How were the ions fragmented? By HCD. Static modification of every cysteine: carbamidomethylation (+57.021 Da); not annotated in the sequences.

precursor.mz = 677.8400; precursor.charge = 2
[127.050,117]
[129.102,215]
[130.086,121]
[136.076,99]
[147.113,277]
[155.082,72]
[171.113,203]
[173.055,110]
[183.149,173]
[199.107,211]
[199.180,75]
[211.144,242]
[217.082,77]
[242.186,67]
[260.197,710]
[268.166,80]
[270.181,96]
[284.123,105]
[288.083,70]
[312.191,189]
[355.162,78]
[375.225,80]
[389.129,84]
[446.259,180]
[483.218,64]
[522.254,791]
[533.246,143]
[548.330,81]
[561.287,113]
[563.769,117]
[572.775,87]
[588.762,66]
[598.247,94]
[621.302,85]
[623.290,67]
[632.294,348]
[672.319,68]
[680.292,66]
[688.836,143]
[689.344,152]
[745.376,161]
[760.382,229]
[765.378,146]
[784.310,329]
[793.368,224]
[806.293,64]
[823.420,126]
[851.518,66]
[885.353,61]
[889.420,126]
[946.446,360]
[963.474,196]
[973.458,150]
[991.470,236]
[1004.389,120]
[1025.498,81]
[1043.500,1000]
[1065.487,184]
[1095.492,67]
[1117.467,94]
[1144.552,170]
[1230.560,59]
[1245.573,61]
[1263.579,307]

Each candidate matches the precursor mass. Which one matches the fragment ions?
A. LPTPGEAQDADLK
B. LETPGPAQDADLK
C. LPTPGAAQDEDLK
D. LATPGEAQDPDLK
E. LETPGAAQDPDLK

Candidate A. The number of matched b and y ions is 17 for A, 9 for B, 13 for C, 5 for D and 5 for E.

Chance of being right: 90%
Peak labels:
y1 +K	147.113
y2 +L	260.197
y3 +D	375.225
y4 +A	446.259
y5 +D	561.287
y6 +Q	689.344
y7 +A	760.382
y8 +E	889.420
y9 +G	946.446
y10 +P	1043.500
y10++	522.254
y11 +T	1144.552
y11++	572.775
y12++ +P	621.302
b2 +LP	211.144
b3 +T	312.191
b11	1095.492
y1-H2O	129.102
y1-NH3	130.086
y2-H2O	242.186
y6-NH3	672.319
y11-H2O++	563.769
a2	183.149
internal-PG	155.082
internal-PT-CO	171.113
internal-PT	199.107
internal-PGE	284.123
internal-PGEA	355.162
internal-PGEAQ	483.218
internal-PGEAQD	598.247